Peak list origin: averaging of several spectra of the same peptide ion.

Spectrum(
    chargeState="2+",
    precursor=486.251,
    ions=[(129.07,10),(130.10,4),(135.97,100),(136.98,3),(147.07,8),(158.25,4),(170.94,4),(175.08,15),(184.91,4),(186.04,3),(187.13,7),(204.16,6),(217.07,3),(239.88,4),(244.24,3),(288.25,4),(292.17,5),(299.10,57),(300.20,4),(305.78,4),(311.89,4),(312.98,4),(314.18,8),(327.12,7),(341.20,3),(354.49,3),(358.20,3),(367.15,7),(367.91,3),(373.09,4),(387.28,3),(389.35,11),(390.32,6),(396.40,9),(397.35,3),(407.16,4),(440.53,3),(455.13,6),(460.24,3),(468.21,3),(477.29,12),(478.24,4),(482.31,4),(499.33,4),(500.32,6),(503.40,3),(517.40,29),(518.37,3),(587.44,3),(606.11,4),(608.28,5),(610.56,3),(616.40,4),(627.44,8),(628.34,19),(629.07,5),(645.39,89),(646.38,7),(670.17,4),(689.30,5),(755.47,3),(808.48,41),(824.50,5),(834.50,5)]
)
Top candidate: YYQQTLR
Match confidence: 99%
Alternative assignments: none close
Mods: none | Bonds covered: 6 of 6 | Source protein: Cellulose synthase operon protein C (bcsC, P37650) | Position in protein: 407-413 | Organism: Escherichia coli
Labelled peaks: 175.08 y1; 288.25 y2; 299.10 a2; 314.18 y5-H2O++; 327.12 b2; 389.35 y3; 455.13 b3; 477.29 prec-H2O++; 499.33 y4-H2O; 500.32 y4-NH3; 517.40 y4; 518.37 y4 isotope; 627.44 y5-H2O; 628.34 y5-NH3; 645.39 y5; 646.38 y5 isotope; 808.48 y6

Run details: Sample from Escherichia coli. For these spectra the fragmentation method was HCD. Fragment m/z values are accurate only to about 0.5.